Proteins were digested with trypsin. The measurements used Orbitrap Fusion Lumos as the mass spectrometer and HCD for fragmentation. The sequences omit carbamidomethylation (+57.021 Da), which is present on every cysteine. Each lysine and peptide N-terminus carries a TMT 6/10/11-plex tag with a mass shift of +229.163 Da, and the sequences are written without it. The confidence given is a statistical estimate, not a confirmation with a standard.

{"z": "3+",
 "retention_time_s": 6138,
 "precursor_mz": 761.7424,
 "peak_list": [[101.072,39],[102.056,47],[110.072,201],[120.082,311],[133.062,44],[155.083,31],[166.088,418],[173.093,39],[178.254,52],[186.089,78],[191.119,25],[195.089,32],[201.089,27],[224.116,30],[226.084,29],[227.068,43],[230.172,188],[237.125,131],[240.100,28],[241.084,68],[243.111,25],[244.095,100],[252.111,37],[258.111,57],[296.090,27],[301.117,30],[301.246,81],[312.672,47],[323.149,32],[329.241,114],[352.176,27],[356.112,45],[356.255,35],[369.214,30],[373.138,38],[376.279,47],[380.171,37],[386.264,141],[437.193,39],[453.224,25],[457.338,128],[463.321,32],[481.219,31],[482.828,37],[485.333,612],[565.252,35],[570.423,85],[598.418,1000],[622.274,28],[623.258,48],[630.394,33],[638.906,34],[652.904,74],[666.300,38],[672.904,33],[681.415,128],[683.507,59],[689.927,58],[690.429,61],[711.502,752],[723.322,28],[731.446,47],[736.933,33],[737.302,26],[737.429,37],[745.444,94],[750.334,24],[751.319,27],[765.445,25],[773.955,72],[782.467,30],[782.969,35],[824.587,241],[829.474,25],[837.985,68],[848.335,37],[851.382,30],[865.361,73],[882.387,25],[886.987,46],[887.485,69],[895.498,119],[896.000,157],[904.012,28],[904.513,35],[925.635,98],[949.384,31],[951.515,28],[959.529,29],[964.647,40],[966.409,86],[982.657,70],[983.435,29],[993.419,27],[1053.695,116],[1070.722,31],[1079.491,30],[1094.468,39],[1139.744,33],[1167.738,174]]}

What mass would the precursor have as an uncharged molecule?
Evaluating 3 × (m/z − 1.00728) gives 2282.205 Da.

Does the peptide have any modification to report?
No modification to report.

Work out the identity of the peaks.
101.072 immonium Q | 102.056 immonium E | 110.072 immonium H | 120.082 immonium F | 166.088 y1 | 173.093 internal EA-CO | 186.089 internal AN | 195.089 internal HG | 201.089 internal EA | 224.116 internal NH-CO | 230.172 cleaved tag | 237.125 y2 | 240.100 internal QE-H2O | 243.111 internal GAN | 244.095 internal QD | 252.111 internal NH | 258.111 internal QE | 301.117 internal GQD | 301.246 a1 | 323.149 internal ANH | 329.241 b1 | 373.138 internal DQE | 380.171 internal GANH | 386.264 b2 | 437.193 internal NHGQ | 457.338 a3 | 485.333 b3 | 570.423 a4 | 598.418 b4 | 652.904 b11^2 | 672.904 b12-NH3^2 | 681.415 b12^2 | 683.507 a5 | 711.502 b5 | 736.933 b13-NH3^2 | 737.429 b13-NH3^2+i | 745.444 b13^2 | 765.445 b14-NH3^2 | 773.955 b14^2 | 824.587 b6 | 829.474 b15-NH3^2 | 837.985 b15^2 | 886.987 b16-NH3^2 | 887.485 b16-NH3^2+i | 895.498 b16^2 | 896.000 b16^2+i | 925.635 b7 | 959.529 b17^2 | 964.647 b8-H2O | 982.657 b8 | 1053.695 b9 | 1139.744 a10 | 1167.738 b10

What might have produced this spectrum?
VGVIILTGANHGQGQDQEAF
ID confidence: high, 99%

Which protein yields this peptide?
1,4-dihydroxy-2-naphthoyl-CoA synthase (menB, B8FTZ0), residues 58 to 77.

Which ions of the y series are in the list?
y1 and y2.